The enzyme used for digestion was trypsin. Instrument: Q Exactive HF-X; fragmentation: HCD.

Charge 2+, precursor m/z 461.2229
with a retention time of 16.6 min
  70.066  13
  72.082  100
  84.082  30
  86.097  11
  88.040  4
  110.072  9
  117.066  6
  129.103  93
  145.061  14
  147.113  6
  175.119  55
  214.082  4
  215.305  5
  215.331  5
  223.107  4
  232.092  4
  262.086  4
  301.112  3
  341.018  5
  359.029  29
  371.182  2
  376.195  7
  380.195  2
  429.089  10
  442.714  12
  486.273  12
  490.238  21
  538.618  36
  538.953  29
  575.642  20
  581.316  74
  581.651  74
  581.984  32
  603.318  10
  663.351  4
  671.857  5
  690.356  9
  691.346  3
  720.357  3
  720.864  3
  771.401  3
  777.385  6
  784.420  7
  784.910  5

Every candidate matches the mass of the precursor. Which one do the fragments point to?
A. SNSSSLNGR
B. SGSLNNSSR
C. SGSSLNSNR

C, sequence SGSSLNSNR.

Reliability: confident
Ion assignments:
175.119: y1
376.195: y3
490.238: y4
603.318: y5
690.356: y6
777.385: y7
145.061: b2
232.092: b3
380.195: y7-H2O++
214.082: b3-H2O
301.112: b4-H2O
117.066: a2
86.097: imm. L/I